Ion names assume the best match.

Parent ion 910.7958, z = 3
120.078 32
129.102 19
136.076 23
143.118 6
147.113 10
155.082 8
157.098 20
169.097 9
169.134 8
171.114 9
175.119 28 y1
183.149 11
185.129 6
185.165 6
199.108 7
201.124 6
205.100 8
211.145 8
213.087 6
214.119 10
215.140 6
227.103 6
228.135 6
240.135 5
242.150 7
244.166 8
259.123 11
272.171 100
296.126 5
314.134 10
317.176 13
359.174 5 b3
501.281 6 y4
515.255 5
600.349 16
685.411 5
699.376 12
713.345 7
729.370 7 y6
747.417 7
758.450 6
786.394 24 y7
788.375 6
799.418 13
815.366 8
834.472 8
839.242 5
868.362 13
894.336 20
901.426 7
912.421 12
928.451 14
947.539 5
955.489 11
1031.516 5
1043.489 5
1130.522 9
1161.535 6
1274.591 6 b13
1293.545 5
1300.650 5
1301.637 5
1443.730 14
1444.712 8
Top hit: NMITGAAQMDGAILVVAASEGPMPQTR as its M+1 isotope (0.60)
Neutral mass: 2729.366 Da (M+1 peak)

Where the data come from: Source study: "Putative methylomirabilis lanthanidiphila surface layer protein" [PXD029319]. Taxon: Candidatus Methylomirabilis lanthanidiphila. Digestion protease: trypsin. Acquisition was done on Q Exactive.